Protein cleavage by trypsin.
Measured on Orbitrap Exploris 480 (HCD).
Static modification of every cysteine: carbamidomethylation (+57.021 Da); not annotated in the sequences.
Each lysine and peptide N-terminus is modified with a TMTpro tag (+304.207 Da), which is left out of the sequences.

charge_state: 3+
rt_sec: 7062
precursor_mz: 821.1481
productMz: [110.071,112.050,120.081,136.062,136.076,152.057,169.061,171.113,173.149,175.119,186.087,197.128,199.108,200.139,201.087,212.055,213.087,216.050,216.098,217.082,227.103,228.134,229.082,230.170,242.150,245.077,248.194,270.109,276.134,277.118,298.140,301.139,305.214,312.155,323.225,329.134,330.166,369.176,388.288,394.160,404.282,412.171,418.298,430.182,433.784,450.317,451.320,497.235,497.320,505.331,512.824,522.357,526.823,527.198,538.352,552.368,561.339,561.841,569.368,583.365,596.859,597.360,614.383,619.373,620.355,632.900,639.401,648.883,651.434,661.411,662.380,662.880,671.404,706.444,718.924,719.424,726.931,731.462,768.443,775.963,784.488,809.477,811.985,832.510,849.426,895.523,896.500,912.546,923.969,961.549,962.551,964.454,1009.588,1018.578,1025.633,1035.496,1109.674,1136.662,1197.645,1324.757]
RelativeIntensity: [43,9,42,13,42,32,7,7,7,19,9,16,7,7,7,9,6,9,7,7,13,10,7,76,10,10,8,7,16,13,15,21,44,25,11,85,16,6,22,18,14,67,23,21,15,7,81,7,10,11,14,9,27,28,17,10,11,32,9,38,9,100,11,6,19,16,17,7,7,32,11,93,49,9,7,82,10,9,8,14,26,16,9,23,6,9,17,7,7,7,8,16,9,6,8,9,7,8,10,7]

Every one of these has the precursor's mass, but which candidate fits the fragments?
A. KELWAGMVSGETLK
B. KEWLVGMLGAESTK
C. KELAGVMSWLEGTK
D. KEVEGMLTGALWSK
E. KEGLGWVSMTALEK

KEWLVGMLGAESTK, candidate B. Per candidate, the matched b and y ions number 3 for A, 14 for B, 3 for C, 4 for D and 2 for E.

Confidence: 99%
Fragment assignments: 451.320 y1 | 305.214 tag ion | 583.365 b4++ | 661.411 b6++ | 526.823 b3++ | 639.401 y3 | 896.500 y6 | 632.900 b5++ | 433.784 b2++ | 726.931 b7++ | 552.368 y2 | 1197.645 y9 | 811.985 b9++ | 1009.588 y7 | 768.443 y4